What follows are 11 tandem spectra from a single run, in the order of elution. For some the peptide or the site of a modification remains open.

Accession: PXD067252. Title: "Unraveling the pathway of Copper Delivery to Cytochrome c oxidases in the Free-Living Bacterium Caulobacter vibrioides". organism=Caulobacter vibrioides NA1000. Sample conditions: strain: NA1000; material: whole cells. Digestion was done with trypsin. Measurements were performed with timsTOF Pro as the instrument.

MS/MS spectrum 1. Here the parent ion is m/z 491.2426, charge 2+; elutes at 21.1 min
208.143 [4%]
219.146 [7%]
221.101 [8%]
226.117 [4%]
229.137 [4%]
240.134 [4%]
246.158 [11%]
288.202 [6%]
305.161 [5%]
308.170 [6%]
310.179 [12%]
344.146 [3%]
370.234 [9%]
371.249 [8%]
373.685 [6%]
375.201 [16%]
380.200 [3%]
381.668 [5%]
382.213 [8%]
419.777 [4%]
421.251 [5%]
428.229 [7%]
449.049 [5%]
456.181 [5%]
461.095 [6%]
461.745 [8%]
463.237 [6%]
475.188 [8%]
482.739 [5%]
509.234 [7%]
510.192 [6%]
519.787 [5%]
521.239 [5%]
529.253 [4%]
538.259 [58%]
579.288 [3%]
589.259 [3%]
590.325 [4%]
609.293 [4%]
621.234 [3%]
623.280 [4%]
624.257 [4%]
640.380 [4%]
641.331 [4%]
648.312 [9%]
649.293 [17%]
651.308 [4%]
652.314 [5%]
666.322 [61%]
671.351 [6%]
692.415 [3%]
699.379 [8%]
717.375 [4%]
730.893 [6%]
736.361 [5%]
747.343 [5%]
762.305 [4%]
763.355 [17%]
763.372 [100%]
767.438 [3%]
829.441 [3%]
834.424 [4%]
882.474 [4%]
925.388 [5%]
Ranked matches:
1. FAPQYEAR | firm
Annotation: 246.158 -> y2 +AR, 375.201 -> y3 +E, 538.259 -> y4 +Y, 666.322 -> y5 +Q, 763.372 -> y6 +P, 834.424 -> y7 +A, 521.239 -> y4-NH3, 648.312 -> y5-H2O, 649.293 -> y5-NH3, 482.739 -> precursor-NH3++

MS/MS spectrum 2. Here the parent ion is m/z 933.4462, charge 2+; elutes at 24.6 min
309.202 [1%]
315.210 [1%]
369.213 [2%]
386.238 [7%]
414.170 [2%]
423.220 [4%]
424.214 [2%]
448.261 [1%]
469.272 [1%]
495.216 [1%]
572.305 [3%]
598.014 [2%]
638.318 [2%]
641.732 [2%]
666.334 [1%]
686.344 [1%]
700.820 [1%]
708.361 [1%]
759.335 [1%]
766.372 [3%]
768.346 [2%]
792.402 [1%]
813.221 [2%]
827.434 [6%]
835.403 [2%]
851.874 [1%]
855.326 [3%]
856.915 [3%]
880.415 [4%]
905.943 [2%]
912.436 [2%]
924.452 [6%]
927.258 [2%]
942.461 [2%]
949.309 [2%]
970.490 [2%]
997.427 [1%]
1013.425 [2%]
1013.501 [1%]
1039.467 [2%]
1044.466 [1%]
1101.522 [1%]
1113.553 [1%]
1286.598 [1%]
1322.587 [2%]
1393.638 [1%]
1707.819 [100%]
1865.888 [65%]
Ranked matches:
1. GTPPLN(deam)GQSADGPTADAPAK | fair
2. GTPPLNGQ(deam)SADGPTADAPAK | speculative
Annotation under the best match: 386.238 -> y4, 572.305 -> y6 +AD, 827.434 -> y9 +GPT, 942.461 -> y10 +D, 1013.501 -> y11 +A, 700.820 -> y15++, 1707.819 -> y18 +PPL, 638.318 -> b7, 766.372 -> b8 +Q, 924.452 -> b10 +SA, 1039.467 -> b11 +D, 369.213 -> y4-NH3, 448.261 -> b5-H2O, 835.403 -> b9-H2O, 1865.888 -> precursor

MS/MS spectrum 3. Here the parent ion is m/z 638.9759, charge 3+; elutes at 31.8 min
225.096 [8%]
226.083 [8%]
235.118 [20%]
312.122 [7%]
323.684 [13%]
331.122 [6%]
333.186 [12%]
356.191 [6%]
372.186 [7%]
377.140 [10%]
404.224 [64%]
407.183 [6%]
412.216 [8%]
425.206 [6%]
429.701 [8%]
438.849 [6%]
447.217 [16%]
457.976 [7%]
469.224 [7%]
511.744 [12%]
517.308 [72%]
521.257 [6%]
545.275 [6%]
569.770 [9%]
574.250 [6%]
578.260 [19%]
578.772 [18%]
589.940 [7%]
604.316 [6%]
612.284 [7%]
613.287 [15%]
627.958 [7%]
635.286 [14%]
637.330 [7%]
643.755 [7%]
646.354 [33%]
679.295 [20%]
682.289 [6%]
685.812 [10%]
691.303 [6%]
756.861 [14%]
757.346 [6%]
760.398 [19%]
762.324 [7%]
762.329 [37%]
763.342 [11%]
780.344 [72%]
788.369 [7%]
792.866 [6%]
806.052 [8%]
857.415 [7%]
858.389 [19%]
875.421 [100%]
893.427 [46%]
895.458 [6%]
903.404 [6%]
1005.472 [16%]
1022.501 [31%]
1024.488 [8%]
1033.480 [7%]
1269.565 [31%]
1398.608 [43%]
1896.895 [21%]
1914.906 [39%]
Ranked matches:
1. PHSHGYTLFDNEIAASR | firm
Annotation: 333.186 -> y3 +ASR, 404.224 -> y4 +A, 517.308 -> y5 +I, 646.354 -> y6 +E, 323.684 -> y6++, 760.398 -> y7 +N, 875.421 -> y8 +D, 1022.501 -> y9 +F, 511.744 -> y9++, 235.118 -> b2 +PH, 679.295 -> b6, 780.344 -> b7 +T, 893.427 -> b8 +L, 447.217 -> b8++, 578.260 -> b10++ +FD, 1269.565 -> b11 +N, 635.286 -> b11++, 1398.608 -> b12 +E, 372.186 -> y7-NH3++, 857.415 -> y8-H2O, 858.389 -> y8-NH3, 429.701 -> y8-NH3++, 1005.472 -> y9-NH3, 788.369 -> y14-H2O++, 762.329 -> b7-H2O, 691.303 -> b12-NH3++, 1914.906 -> precursor, 225.096 -> internal HS

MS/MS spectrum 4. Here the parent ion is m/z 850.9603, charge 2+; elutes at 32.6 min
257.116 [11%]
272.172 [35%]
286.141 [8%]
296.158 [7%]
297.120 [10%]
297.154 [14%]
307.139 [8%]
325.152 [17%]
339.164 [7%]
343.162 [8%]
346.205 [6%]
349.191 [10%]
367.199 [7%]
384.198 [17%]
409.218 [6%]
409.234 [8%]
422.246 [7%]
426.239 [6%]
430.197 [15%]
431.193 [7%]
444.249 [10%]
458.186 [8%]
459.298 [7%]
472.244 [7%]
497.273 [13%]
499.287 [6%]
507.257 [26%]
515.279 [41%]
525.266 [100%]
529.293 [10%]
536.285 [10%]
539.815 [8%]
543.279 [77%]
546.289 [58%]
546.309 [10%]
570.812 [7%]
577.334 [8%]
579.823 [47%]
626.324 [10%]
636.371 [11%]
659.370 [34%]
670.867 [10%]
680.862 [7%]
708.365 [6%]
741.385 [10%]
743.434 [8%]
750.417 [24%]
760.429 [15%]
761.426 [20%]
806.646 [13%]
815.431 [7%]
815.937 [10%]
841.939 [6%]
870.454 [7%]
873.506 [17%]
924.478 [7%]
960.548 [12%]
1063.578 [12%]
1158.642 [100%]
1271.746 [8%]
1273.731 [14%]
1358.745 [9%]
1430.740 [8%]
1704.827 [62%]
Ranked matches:
1. APSSSLPTSLTIHHPR | firm
Annotation: 272.172 -> y2 +PR, 409.234 -> y3 +H, 546.289 -> y4 +H, 659.370 -> y5 +I, 760.429 -> y6 +T, 873.506 -> y7 +L, 960.548 -> y8 +S, 1158.642 -> y10 +PT, 579.823 -> y10++, 1271.746 -> y11 +L, 636.371 -> y11++, 1358.745 -> y12 +S, 815.431 -> y15++ +PSS, 343.162 -> b4, 430.197 -> b5 +S, 543.279 -> b6 +L, 741.385 -> b8 +PT, 570.812 -> y10-H2O++, 670.867 -> y12-H2O++, 325.152 -> b4-H2O, 525.266 -> b6-H2O, 841.939 -> precursor-H2O++, 286.141 -> internal PTS, 472.244 -> internal PSSSL, 815.937 -> y15++ 13C

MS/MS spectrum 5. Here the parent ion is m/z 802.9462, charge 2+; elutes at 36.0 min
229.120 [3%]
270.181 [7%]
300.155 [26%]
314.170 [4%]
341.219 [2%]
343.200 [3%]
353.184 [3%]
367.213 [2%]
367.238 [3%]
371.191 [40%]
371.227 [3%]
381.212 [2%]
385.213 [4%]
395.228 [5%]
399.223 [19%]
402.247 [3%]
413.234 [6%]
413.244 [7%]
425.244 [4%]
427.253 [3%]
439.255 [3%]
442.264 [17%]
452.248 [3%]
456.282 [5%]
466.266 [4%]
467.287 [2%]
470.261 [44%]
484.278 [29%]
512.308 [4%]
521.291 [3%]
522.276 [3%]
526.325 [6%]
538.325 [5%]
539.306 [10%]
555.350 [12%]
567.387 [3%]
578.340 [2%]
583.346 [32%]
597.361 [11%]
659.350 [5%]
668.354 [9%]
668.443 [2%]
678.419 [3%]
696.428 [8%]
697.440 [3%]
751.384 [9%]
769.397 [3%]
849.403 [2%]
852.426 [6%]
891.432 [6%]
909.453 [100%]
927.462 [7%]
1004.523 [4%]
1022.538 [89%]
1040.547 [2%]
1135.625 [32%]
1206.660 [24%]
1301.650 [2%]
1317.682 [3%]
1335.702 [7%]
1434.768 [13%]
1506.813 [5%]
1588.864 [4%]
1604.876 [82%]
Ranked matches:
1. VAVEAILGT(-h2o)TEHNIR | tentative
2. VAVEAILGTT(-h2o)EHNIR | speculative
3. VAVEAILGTTE(-h2o)HNIR | speculative
Annotation under the best match: 402.247 -> y3 +NIR, 539.306 -> y4 +H, 668.354 -> y5 +E, 769.397 -> y6 +T, 852.426 -> y7 +T(-h2o), 909.453 -> y8 +G, 1022.538 -> y9 +L, 1135.625 -> y10 +I, 1206.660 -> y11 +A, 1335.702 -> y12 +E, 1434.768 -> y13 +V, 270.181 -> b3 +VAV, 399.223 -> b4 +E, 470.261 -> b5 +A, 583.346 -> b6 +I, 696.428 -> b7 +L, 1317.682 -> b13, 659.350 -> b13++, 521.291 -> y4-H2O, 522.276 -> y4-NH3, 751.384 -> y6-H2O, 1004.523 -> y9-H2O, 381.212 -> b4-H2O, 452.248 -> b5-H2O, 678.419 -> b7-H2O, 371.227 -> a4, 442.264 -> a5, 555.350 -> a6, 1604.876 -> precursor, 229.120 -> internal VE, 300.155 -> internal AVE, 314.170 -> internal EAI, 371.191 -> internal AVEA, 427.253 -> internal EAIL

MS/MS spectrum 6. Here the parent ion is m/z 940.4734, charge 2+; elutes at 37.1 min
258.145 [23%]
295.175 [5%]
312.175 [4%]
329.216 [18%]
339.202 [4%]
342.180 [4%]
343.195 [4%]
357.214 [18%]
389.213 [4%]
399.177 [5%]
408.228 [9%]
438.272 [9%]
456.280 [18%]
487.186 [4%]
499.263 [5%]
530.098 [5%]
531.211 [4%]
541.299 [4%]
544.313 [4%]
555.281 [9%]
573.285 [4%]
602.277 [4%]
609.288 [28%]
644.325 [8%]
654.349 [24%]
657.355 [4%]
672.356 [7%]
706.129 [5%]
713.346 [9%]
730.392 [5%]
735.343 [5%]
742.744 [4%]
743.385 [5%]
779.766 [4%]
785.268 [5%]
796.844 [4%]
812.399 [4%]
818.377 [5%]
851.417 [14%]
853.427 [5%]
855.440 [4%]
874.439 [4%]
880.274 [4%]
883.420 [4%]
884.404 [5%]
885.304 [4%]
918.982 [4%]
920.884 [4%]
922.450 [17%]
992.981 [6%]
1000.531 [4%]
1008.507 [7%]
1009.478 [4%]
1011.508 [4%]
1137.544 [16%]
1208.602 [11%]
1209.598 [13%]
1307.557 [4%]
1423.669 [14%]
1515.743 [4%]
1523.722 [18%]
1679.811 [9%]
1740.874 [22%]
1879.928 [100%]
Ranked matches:
1. TVGVVSEAQSAQ(deam)IDEAFK | good
Annotation: 609.288 -> y5, 851.417 -> y7 +Q(deam)I, 922.450 -> y8 +A, 1009.478 -> y9 +S, 1137.544 -> y10 +Q, 1523.722 -> y14, 1679.811 -> y16 +GV, 258.145 -> b3 +TVG, 357.214 -> b4 +V, 456.280 -> b5 +V, 672.356 -> b7 +SE, 743.385 -> b8 +A, 339.202 -> b4-H2O, 438.272 -> b5-H2O, 654.349 -> b7-H2O, 1011.508 -> b11-H2O, 329.216 -> a4, 1879.928 -> precursor, 343.195 -> internal GVVS

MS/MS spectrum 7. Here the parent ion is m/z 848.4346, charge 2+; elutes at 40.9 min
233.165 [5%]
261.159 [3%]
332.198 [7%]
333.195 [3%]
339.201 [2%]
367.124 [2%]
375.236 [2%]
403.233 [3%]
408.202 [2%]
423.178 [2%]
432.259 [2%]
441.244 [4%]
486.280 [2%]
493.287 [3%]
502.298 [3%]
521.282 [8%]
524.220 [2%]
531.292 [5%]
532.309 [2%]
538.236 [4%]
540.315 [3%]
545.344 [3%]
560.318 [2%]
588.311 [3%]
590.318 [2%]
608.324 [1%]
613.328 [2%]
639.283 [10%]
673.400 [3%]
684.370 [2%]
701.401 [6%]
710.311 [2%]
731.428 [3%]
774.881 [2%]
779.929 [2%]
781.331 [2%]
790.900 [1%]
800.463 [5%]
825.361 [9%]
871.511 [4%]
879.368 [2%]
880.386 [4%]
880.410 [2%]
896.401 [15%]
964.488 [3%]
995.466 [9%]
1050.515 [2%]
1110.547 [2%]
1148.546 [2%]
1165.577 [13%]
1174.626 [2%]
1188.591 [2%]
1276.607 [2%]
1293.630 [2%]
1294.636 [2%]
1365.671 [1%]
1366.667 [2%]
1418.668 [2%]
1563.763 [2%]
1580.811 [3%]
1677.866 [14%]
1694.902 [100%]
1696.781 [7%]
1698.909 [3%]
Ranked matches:
1. FLAAQGLVAWTHGNNP | firm
Annotation: 538.236 -> y5, 639.283 -> y6 +T, 825.361 -> y7 +W, 896.401 -> y8 +A, 995.466 -> y9 +V, 1165.577 -> y11 +GL, 1293.630 -> y12 +Q, 261.159 -> b2 +FL, 332.198 -> b3 +A, 403.233 -> b4 +A, 531.292 -> b5 +Q, 588.311 -> b6 +G, 701.401 -> b7 +L, 800.463 -> b8 +V, 871.511 -> b9 +A, 1580.811 -> b15, 790.900 -> b15++, 879.368 -> y8-NH3, 1148.546 -> y11-NH3, 1276.607 -> y12-NH3, 1418.668 -> y14-NH3, 684.370 -> b7-NH3, 1563.763 -> b15-NH3, 233.165 -> a2, 375.236 -> a4, 560.318 -> a6, 673.400 -> a7, 1294.636 -> y12 13C

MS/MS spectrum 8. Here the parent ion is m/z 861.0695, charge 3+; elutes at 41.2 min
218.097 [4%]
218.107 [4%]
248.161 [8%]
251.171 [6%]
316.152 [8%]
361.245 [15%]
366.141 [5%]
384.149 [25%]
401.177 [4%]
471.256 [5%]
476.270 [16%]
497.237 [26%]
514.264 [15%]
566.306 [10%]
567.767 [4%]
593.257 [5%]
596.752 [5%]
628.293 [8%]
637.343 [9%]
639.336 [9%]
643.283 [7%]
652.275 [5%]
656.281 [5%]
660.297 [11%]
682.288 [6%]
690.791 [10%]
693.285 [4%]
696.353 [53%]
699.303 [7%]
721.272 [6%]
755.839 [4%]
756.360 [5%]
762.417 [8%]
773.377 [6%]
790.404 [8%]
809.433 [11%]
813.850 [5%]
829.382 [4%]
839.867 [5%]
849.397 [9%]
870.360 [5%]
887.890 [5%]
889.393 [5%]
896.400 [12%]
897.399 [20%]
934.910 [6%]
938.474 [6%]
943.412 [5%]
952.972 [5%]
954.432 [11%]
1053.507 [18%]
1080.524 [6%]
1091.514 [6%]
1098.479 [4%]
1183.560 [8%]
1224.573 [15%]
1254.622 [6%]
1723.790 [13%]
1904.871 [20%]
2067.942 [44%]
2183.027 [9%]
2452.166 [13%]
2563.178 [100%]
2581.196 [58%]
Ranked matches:
1. QSGQLYLGDNETSIDELGYDITK and a sodium ion in place of a proton (+21.982 Da), position not fixed by the fragments | good
Annotation: 248.161 -> y2 +TK, 361.245 -> y3 +I, 476.270 -> y4 +D, 639.336 -> y5 +Y, 696.353 -> y6 +G, 809.433 -> y7 +L, 938.474 -> y8 +E, 1053.507 -> y9 +D, 896.400 -> y16++, 1904.871 -> y17 +L, 2067.942 -> y18 +Y, 1183.560 -> y21++ +GQL, 401.177 -> b4, 514.264 -> b5 +L, 790.404 -> b7 +YL, 1098.479 -> b10 +GD(na)N, 887.890 -> y16-NH3++, 384.149 -> b4-NH3, 497.237 -> b5-NH3, 660.297 -> b6-NH3, 773.377 -> b7-NH3, 762.417 -> a7, 2581.196 -> precursor, 316.152 -> internal SID

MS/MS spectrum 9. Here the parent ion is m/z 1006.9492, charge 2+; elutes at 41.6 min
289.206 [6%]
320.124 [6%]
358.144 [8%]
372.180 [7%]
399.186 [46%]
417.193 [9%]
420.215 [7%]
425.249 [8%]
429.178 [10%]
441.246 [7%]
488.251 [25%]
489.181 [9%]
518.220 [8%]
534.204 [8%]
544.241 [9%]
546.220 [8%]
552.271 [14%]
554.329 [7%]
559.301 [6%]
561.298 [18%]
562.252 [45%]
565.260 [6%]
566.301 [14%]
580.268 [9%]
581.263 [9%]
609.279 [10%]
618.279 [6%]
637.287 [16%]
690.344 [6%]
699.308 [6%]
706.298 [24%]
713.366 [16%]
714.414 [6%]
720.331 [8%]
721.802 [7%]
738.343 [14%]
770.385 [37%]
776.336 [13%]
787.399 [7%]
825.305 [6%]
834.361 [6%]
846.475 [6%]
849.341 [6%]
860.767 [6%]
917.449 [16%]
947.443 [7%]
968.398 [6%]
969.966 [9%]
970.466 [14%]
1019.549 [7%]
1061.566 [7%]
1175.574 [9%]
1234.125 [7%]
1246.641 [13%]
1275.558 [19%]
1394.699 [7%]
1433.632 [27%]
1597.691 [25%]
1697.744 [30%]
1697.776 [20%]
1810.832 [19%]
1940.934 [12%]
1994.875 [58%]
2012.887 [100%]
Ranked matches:
1. SDITYGTNN(deam)EFGFDYLR | good
2. SDITYGTN(deam)NEFGFDYLR | speculative
Annotation under the best match: 566.301 -> y4, 713.366 -> y5 +F, 770.385 -> y6 +G, 917.449 -> y7 +F, 581.263 -> y9++ +N(deam)E, 1275.558 -> y10 +N, 1433.632 -> y12 +GT, 1697.744 -> y14 +TY, 1810.832 -> y15 +I, 417.193 -> b4, 580.268 -> b5 +Y, 637.287 -> b6 +G, 738.343 -> b7 +T, 399.186 -> b4-H2O, 562.252 -> b5-H2O, 720.331 -> b7-H2O, 834.361 -> b8-H2O, 552.271 -> a5, 2012.887 -> precursor, 320.124 -> internal GFD

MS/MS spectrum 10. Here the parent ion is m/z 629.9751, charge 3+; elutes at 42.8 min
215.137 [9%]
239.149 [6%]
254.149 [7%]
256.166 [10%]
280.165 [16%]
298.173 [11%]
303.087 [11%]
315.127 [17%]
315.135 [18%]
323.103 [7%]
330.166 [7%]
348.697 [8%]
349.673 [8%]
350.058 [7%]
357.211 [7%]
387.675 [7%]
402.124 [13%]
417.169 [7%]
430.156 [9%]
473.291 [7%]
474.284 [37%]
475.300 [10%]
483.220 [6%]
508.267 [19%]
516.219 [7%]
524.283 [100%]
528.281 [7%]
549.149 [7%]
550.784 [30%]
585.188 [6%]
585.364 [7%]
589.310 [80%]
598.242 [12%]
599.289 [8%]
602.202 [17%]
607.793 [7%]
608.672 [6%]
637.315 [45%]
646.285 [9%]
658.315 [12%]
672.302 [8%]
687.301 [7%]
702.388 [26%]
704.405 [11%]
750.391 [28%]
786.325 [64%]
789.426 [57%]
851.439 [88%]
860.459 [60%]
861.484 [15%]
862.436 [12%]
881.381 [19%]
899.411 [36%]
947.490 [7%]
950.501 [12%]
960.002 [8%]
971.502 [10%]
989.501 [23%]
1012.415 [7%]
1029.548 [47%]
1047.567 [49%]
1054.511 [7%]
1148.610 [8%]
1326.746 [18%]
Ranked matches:
1. ALAENN(deam)GDIEASIDWLR | fair
2. ALAEN(deam)NGDIEASIDWLR | speculative
Annotation under the best match: 474.284 -> y3 +WLR, 589.310 -> y4 +D, 702.388 -> y5 +I, 789.426 -> y6 +S, 860.459 -> y7 +A, 989.501 -> y8 +E, 256.166 -> b3 +ALA, 786.325 -> b8, 899.411 -> b9 +I, 971.502 -> y8-H2O, 315.127 -> internal AEN, 402.124 -> internal NN(deam)GD, 430.156 -> internal AENN(deam), 528.281 -> internal IDWL

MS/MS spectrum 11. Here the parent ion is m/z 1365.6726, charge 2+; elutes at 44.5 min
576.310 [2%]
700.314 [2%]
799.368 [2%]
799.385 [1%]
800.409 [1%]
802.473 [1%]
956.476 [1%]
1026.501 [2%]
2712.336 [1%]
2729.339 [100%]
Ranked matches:
1. LDEGDGIVGVAVC(cam)NADQDVLLTTAAGR isolated at M+1 | tentative
2. LDEGDGIVGVAVC(cam)N(deam)ADQDVLLTTAAGR | speculative
3. LDEGDGIVGVAVC(cam)NADQ(deam)DVLLTTAAGR | speculative
Annotation under the best match: 576.310 -> y6, 802.473 -> y8 +LL, 700.314 -> b7, 799.385 -> b8 +V, 1026.501 -> b11 +GVA, 2729.339 -> precursor